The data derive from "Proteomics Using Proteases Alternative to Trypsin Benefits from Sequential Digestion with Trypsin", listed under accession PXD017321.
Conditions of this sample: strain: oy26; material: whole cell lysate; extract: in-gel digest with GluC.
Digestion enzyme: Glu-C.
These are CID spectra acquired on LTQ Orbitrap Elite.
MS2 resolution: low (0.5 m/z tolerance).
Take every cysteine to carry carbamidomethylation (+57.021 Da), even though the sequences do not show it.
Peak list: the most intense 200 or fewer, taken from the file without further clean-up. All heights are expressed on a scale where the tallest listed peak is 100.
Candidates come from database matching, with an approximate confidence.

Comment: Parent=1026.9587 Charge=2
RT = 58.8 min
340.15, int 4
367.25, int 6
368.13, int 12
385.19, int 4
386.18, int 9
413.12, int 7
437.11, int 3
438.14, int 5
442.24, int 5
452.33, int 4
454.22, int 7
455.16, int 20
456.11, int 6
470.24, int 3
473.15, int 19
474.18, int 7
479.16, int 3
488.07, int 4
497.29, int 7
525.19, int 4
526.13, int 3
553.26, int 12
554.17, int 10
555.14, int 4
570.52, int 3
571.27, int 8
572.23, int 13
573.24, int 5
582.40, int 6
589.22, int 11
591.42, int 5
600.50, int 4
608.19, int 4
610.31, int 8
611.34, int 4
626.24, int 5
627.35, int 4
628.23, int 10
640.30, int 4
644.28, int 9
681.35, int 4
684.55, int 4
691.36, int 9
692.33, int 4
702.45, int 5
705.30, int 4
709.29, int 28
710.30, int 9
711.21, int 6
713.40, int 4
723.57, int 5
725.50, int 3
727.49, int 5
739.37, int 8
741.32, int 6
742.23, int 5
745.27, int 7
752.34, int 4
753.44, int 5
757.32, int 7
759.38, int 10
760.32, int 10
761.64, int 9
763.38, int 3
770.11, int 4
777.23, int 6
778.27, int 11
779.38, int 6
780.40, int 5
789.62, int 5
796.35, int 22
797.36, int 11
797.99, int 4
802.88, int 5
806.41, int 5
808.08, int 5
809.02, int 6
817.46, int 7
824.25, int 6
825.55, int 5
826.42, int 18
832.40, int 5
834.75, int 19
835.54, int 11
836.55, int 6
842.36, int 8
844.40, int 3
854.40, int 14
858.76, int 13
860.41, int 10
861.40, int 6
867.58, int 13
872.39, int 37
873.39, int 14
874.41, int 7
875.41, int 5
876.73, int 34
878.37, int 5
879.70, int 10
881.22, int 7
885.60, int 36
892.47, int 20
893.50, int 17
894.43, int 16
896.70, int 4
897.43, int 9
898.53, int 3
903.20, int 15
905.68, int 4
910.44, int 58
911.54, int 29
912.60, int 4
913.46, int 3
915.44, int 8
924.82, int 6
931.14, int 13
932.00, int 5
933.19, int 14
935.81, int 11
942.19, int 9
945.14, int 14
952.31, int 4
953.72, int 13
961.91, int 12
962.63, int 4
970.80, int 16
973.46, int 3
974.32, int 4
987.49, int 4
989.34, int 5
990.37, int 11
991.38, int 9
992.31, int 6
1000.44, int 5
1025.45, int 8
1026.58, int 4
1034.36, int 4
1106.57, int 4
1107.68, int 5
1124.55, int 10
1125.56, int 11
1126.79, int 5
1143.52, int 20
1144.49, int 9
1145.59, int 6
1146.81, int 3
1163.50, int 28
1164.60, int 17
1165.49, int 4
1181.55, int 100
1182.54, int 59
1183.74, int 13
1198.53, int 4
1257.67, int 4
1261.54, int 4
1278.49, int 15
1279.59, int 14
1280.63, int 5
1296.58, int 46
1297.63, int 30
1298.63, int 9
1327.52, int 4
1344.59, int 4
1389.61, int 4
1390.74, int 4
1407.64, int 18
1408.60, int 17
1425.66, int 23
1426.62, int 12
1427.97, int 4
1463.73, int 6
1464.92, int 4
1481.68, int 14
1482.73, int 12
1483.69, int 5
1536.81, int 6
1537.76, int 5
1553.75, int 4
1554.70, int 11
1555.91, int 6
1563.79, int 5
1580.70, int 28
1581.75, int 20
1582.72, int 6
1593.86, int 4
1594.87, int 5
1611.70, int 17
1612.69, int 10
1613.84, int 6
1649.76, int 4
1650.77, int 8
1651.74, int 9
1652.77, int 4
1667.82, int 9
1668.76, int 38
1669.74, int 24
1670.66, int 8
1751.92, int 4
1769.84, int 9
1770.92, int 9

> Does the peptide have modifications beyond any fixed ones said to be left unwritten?
No reportable modification.

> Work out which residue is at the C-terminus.
Glutamate, symbol E.

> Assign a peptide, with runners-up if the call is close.
IGITGGEEDGVDNSHVSHTE (99%)

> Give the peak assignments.
b4-H2O+ (367.25) | y3-H2O+ (368.13) | b4+ (385.19) | y3+ (386.18) | b5+ (442.24) | y4-H2O+ (455.16) | y4-H2O+ 13C (456.11) | y4+ (473.15) | y4+ 13C (474.18) | y5+ (572.23) | y5+ 13C (573.24) | b7-H2O+ (610.31) | b7+ (628.23) | y6-H2O+ (691.36) | y6+ (709.29) | y6+ 13C (710.30) | b8-H2O+ (739.37) | b8+ (757.32) | y7+ (796.35) | y7+ 13C (797.36) | a9+ (844.40) | b9-H2O+ (854.40) | b9+ (872.39) | b9+ 13C (873.39) | y17++ (885.60) | y8+ (910.44) | y8+ 13C (911.54) | y18++ (942.19) | y10-H2O+ (1106.57) | y10+ (1124.55) | b12-H2O+ (1125.56) | b12+ (1143.52) | b12+ 13C (1144.49) | y11-H2O+ (1163.50) | y11-H2O+ 13C (1164.60) | y11+ (1181.55) | y11+ 13C (1182.54) | b13+ (1257.67) | y12-H2O+ (1278.49) | y12-H2O+ 13C (1279.59) | y12+ (1296.58) | y12+ 13C (1297.63) | b14-NH3+ (1327.52) | b14+ (1344.59) | y13+ (1425.66) | y13+ 13C (1426.62) | b15-H2O+ (1463.73) | b15-H2O+ 13C (1464.92) | b15+ (1481.68) | b15+ 13C (1482.73) | y14+ (1554.70) | b16-NH3+ (1563.79) | b16+ (1580.70) | b16+ 13C (1581.75) | y15+ (1611.70) | y15+ 13C (1612.69) | b17-H2O+ (1649.76) | b17-NH3+ (1650.77) | b17+ (1667.82) | y16+ (1668.76) | y16+ 13C (1669.74) | y17+ (1769.84) | y17+ 13C (1770.92)

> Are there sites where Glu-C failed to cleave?
2, on the C-terminal side of E7 and E8.

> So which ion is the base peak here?
You are looking at y11+ at m/z 1181.55, which corresponds to the last 11 residues (GVDNSHVSHTE), charge 1+.